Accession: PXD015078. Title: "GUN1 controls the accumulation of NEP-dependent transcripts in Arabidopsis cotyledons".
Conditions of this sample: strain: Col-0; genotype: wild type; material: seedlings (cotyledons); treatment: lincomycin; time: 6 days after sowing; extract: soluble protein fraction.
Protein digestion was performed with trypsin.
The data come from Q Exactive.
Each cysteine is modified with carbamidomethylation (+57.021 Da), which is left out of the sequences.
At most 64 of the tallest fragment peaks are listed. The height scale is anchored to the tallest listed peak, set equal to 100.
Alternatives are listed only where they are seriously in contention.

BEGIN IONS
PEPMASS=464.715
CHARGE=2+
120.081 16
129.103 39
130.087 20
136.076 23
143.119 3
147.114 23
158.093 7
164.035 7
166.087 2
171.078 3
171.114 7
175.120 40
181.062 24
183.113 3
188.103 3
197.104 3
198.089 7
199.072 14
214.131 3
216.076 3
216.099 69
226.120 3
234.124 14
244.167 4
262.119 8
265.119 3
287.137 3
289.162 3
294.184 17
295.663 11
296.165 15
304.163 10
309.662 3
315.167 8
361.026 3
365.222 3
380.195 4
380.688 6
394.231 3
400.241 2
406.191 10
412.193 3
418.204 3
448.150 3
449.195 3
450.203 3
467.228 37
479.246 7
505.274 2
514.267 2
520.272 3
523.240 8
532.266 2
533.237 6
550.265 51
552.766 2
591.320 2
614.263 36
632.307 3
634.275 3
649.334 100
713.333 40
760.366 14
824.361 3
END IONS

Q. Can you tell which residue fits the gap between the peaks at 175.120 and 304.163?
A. The observed gap, 129.043, agrees with the residue mass of glutamate (E), 129.043.

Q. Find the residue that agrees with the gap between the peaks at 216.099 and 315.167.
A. Here the gap is 99.068, a match for valine (V) with its residue mass of 99.068.

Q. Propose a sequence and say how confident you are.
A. SQVM[+15.9949]YER
ID confidence: high

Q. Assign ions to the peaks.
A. 175.120 y1, 304.163 y2, 467.228 y3, 614.263 y4, 713.333 y5, 216.099 b2, 315.167 b3, 158.093 y1-NH3, 287.137 y2-NH3, 450.203 y3-NH3, 550.265 y4-CH4SO, 649.334 y5-CH4SO, 824.361 y6-NH3, 412.193 y6-H2O++, 198.089 b2-H2O, 199.072 b2-NH3, 188.103 a2, 136.076 imm. Y